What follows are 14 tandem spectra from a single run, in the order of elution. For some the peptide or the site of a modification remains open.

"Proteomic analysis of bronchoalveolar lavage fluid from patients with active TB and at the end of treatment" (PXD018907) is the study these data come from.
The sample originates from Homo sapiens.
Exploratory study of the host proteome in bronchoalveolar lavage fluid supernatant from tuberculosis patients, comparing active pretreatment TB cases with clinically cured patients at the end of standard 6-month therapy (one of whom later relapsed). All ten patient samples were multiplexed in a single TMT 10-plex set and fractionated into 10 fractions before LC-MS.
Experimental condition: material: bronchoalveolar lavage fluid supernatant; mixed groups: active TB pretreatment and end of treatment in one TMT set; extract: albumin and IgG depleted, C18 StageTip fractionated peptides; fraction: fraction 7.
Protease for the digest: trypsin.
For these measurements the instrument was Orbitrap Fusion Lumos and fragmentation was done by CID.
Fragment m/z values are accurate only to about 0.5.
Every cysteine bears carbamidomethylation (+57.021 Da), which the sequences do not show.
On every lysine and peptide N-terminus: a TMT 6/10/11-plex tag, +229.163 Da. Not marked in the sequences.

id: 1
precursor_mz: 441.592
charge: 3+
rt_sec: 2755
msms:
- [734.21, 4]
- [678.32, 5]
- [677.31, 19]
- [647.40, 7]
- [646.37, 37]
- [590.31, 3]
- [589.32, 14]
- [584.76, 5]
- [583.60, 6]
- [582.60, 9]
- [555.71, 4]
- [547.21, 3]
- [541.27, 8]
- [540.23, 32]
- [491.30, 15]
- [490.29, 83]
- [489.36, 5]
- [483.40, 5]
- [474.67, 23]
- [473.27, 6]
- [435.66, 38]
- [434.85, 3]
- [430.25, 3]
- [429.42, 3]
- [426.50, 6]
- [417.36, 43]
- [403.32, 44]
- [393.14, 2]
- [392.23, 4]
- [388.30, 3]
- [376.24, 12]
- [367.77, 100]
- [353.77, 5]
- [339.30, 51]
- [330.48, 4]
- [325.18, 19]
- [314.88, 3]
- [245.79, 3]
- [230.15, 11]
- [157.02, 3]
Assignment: YFHGVNK (0.99)
Labelled peaks:
mz,ion
339.30,b3++
367.77,b4++
376.24,y1
392.23,y5++
417.36,b5++
435.66,prec-H2O+++
473.27,y2-NH3
474.67,b6++
490.29,y2
491.30,y2 isotope
540.23,b2
541.27,b2 isotope
589.32,y3
590.31,y3 isotope
646.37,y4
647.40,y4 isotope
677.31,b3
678.32,b3 isotope
734.21,b4

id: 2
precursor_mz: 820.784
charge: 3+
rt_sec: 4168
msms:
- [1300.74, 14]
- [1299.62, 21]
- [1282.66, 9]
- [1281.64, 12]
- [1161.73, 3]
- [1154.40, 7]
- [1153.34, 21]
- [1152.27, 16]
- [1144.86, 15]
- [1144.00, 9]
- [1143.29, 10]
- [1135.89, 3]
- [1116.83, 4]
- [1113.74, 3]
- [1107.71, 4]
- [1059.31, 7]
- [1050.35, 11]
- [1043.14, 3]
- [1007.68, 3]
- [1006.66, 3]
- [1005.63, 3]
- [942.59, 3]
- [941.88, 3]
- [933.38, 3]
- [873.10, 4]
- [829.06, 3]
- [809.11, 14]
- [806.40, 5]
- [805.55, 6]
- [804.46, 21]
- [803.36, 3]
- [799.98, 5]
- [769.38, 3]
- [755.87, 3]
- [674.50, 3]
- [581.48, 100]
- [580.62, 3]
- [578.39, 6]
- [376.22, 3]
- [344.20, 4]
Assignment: NW(ox)GLSFYADKPETTK (0.70)
Labelled peaks:
mz,ion
344.20,b1
376.22,y1
578.39,y3
581.48,y6++
674.50,y8++
755.87,y9++
803.36,b5
804.46,y5
805.55,y5 isotope
829.06,b10++
873.10,y11++
941.88,b12++
1043.14,b14++
1050.35,y14-H2O++
1059.31,y14++
1113.74,b7
1144.86,y6-NH3
1161.73,y6
1281.64,b9-H2O
1282.66,b9-H2O isotope
1299.62,b9
1300.74,b9 isotope

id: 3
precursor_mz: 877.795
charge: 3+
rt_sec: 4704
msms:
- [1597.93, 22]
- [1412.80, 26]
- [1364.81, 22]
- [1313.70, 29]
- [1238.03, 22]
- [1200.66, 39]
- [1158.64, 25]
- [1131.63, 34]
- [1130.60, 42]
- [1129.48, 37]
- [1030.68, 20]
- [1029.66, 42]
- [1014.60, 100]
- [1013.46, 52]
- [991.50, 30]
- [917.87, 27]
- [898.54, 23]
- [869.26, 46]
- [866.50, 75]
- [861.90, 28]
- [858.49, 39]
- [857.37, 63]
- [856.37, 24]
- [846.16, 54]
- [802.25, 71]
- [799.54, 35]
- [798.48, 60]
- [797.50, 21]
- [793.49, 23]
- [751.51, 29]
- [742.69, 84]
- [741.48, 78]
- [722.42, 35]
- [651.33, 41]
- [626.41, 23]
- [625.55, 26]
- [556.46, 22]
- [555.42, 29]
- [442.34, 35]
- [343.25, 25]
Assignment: SPVGVQPILN(deam)EHTFCAGMSK (0.75); SPVGVQ(deam)PILNEHTFCAGMSK (0.05)
Same sequence; the site is what is uncertain.
Labelled peaks, assuming the first:
mz,ion
651.33,y4
722.42,y5
742.69,b12-H2O++
751.51,b12++
797.50,b6
802.25,b13++
866.50,b14-H2O++ or a7
869.26,y13++
917.87,y14++
991.50,b16++
1029.66,y7
1030.68,y7 isotope
1130.60,y8
1131.63,y8 isotope
1364.81,b11

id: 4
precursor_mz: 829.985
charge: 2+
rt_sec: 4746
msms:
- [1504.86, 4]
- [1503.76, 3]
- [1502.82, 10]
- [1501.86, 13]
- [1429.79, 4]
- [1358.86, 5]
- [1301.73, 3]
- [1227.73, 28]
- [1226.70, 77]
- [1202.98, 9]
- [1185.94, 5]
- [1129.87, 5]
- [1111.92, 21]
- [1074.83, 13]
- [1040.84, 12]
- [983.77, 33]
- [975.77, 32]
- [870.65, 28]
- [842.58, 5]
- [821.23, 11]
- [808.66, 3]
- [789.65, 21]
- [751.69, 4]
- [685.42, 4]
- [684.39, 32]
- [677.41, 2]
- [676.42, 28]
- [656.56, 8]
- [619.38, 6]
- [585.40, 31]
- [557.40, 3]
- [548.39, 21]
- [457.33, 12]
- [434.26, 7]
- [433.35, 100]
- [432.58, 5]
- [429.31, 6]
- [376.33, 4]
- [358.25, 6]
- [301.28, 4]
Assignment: AGVQVWLGAN(deam)GK (0.99)
Labelled peaks:
mz,ion
301.28,b1
376.33,y1
429.31,a3
433.35,y2
434.26,y2 isotope
457.33,b3
548.39,y3
557.40,a4
585.40,b4
619.38,y4
656.56,a5
676.42,y5
677.41,y5 isotope
684.39,b5
685.42,b5 isotope
789.65,y6
821.23,prec-H2O++
842.58,a6
870.65,b6
975.77,y7
983.77,b7
1040.84,b8
1074.83,y8
1111.92,b9
1202.98,y9
1226.70,b10
1227.73,b10 isotope
1301.73,y10
1358.86,y11

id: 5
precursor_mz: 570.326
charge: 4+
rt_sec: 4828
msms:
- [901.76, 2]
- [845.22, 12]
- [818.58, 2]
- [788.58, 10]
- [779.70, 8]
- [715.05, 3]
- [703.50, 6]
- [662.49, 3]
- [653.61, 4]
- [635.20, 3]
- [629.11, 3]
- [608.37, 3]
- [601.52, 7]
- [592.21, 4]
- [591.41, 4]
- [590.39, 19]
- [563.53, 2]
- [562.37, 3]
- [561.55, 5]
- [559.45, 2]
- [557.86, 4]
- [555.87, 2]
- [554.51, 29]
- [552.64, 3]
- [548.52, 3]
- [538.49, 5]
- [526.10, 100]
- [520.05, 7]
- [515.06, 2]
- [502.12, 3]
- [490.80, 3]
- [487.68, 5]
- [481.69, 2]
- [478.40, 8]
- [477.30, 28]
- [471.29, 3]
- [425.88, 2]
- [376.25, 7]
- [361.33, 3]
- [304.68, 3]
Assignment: no reliable match

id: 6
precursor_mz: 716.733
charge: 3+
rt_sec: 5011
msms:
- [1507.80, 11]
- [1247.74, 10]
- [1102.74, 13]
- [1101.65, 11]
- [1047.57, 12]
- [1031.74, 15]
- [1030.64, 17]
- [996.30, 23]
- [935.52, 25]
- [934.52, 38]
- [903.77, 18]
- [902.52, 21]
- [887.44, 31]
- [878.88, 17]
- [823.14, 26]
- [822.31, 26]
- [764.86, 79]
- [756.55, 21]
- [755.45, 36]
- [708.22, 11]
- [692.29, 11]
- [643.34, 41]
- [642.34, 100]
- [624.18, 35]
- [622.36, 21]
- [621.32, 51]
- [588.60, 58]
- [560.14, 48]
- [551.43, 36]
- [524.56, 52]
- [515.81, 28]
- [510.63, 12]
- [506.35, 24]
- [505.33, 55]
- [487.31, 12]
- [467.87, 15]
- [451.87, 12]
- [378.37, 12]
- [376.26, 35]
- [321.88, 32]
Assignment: YLN(deam)AGAGGIAGAFIHEK (0.98)
Labelled peaks:
mz,ion
321.88,y3++
376.26,y1
378.37,y4++
451.87,y5++
467.87,b8++
487.31,y2-H2O or y6++
505.33,y2
524.56,b9++
551.43,y8++
560.14,b10++
588.60,b11++
621.32,b3
622.36,b3 isotope
624.18,b12++
642.34,y3
643.34,y3 isotope
692.29,b4
755.45,y4
756.55,y4 isotope
764.86,y14++
822.31,b15++ or y15++
887.44,b16++
902.52,y5
934.52,b8
935.52,b8 isotope
1030.64,y7
1047.57,b9
1101.65,y8

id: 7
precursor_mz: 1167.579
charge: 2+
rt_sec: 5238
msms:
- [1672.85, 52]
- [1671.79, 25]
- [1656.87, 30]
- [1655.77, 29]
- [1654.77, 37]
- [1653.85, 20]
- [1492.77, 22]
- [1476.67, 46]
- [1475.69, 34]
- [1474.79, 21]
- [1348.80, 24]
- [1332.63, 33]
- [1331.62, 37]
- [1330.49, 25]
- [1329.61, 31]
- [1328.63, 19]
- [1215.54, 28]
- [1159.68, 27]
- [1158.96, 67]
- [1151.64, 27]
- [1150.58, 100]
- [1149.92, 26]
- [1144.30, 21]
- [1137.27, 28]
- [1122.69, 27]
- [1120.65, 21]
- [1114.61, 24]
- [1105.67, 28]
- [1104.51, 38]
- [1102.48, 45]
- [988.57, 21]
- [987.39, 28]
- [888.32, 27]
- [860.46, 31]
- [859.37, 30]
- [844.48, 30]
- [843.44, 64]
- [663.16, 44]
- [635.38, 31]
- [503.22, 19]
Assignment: no confident match

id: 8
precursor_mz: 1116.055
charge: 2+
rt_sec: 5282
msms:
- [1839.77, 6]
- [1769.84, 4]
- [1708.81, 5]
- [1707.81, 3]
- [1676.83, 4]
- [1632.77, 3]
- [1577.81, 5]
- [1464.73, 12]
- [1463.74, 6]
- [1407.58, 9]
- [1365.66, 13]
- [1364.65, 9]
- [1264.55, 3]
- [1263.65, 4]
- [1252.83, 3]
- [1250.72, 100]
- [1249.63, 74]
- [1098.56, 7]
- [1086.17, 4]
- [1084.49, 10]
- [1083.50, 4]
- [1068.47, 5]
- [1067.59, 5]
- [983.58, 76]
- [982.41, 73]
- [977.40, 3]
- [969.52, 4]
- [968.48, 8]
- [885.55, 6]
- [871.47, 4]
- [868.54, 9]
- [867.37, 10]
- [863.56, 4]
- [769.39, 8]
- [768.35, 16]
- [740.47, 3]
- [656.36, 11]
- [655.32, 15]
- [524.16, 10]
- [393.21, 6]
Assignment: YMMIVDPAISSSGPAGSYR (0.90)
Labelled peaks:
mz,ion
393.21,b1
524.16,b2
655.32,b3
740.47,a4
768.35,b4
769.39,b4 isotope
867.37,b5
968.48,y10
969.52,y10 isotope
982.41,b6
1249.63,y13
1263.65,b9
1264.55,b9 isotope
1364.65,y14
1463.74,y15
1707.81,y17

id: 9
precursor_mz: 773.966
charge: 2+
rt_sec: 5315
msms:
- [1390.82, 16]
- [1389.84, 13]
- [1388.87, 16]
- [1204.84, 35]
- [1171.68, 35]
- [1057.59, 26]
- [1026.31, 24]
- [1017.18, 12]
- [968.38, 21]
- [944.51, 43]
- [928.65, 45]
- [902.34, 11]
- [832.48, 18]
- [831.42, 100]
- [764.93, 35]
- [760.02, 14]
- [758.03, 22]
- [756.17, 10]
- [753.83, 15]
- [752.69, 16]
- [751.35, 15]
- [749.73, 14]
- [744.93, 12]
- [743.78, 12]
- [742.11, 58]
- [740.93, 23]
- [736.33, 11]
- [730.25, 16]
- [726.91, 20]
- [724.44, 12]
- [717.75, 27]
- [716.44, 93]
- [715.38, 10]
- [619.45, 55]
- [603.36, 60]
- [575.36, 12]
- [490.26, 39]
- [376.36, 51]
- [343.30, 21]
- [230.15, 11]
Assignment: LFILPDQDK (0.99)
Labelled peaks:
mz,ion
343.30,b1
376.36,y1
490.26,b2
575.36,a3
603.36,b3
619.45,y3
716.44,b4
764.93,prec-H2O++
831.42,y5
832.48,y5 isotope
928.65,b6
944.51,y6
1057.59,y7
1171.68,b8
1204.84,y8

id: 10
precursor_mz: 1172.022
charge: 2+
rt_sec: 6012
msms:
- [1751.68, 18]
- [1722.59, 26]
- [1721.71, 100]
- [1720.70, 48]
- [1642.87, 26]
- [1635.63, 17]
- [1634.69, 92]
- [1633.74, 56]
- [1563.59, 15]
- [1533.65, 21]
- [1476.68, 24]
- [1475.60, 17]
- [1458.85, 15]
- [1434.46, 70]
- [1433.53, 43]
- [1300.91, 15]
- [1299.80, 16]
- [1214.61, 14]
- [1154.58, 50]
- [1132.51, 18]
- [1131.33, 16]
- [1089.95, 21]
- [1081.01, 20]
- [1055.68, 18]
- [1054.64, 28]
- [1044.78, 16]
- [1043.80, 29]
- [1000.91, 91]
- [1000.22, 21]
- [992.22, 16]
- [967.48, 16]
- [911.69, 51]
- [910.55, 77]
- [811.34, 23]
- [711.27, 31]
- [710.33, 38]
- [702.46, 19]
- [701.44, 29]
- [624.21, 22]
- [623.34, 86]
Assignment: SYLSMVGSCCTSASPTVCF (0.90)
Labelled peaks:
mz,ion
623.34,y5
624.21,y5 isotope
710.33,y6
811.34,b5
910.55,b6
911.69,b6 isotope
967.48,b7
1054.64,b8
1055.68,b8 isotope
1214.61,b9
1433.53,y13
1475.60,b11
1633.74,b13
1720.70,b14

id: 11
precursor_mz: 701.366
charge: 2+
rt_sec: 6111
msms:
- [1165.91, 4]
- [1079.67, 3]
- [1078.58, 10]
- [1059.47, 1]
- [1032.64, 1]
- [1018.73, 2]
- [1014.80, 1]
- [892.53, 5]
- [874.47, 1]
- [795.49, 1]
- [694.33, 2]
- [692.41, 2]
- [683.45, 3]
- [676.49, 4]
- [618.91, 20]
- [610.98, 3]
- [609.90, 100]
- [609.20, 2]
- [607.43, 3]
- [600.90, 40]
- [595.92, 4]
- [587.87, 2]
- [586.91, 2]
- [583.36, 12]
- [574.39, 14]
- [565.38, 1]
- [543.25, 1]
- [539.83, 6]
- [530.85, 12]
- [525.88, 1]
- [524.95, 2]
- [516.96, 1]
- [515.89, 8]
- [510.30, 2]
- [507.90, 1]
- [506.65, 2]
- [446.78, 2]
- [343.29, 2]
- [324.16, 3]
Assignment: IYTSPTWSAF (0.90)
Labelled peaks:
mz,ion
324.16,y3
343.29,b1
510.30,y4
607.43,b3
676.49,b4-H2O
692.41,prec-H2O++
694.33,b4
874.47,b6-H2O
892.53,b6
1078.58,b7
1079.67,b7 isotope

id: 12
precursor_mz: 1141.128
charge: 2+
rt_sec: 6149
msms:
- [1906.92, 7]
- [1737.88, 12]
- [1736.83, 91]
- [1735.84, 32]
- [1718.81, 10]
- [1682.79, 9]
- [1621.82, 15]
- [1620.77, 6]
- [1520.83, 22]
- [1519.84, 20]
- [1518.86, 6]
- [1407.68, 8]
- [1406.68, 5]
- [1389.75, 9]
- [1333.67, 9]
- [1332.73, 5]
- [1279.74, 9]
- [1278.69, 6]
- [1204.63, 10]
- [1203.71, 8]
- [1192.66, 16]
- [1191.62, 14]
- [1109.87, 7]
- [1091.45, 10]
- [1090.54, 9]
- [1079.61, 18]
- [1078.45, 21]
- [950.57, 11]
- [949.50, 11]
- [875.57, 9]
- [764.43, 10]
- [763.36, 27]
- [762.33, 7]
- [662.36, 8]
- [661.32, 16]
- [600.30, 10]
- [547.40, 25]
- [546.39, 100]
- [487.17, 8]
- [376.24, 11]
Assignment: EQLYWELSQLTN(deam)GIK (0.99)
Labelled peaks:
mz,ion
376.24,y1
487.17,b2
546.39,y3
547.40,y3 isotope
600.30,b3
661.32,y4
662.36,y4 isotope
762.33,y5
763.36,b4
764.43,b4 isotope
875.57,y6
949.50,b5
1078.45,b6
1079.61,b6 isotope
1090.54,y8
1191.62,b7
1203.71,y9
1278.69,b8
1332.73,y10
1389.75,b9-NH3
1406.68,b9
1518.86,y11
1519.84,b10
1520.83,b10 isotope
1620.77,b11
1718.81,b12-NH3
1735.84,b12

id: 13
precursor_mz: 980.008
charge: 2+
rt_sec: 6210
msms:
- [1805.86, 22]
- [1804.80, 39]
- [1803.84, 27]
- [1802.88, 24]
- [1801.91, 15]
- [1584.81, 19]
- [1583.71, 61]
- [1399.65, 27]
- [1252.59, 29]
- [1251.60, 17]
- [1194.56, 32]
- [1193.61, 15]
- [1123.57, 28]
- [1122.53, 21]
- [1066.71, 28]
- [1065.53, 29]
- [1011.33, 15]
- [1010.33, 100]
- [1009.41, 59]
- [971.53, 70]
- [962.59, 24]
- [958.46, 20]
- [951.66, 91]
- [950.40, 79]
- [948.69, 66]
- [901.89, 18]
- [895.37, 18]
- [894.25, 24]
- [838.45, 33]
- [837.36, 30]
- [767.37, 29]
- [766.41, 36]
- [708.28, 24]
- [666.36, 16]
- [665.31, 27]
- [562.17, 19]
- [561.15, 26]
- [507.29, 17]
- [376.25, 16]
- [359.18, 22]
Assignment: EW(ox)FWDLATGTMK (0.75)
Labelled peaks:
mz,ion
359.18,b1
376.25,y1
507.29,y2
561.15,b2
665.31,y4
708.28,b3
766.41,y5
837.36,y6
894.25,b4
950.40,y7
1009.41,b5
1065.53,y8
1122.53,b6
1193.61,b7
1251.60,y9
1583.71,b11
1584.81,b11 isotope

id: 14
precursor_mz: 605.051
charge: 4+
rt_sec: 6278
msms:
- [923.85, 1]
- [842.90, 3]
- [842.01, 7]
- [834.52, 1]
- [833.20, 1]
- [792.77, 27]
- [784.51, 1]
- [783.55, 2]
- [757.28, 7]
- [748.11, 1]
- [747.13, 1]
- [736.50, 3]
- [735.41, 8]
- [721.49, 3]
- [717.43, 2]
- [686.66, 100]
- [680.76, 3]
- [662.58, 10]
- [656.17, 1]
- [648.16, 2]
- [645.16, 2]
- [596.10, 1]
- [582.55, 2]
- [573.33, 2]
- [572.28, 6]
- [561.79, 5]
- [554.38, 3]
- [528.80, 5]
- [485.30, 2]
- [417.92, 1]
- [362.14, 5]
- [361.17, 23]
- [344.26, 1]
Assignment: ALASYVAACQAAGVVIEDWR with a calcium ion in place of two protons (+37.947 Da) (unlocalised) (0.40)
Labelled peaks:
mz,ion
361.17,y2
362.14,y2 isotope
554.38,b4-H2O
572.28,b4
573.33,b4 isotope
721.49,y12++
735.41,b5
736.50,b5 isotope
792.77,y14++
842.01,y15++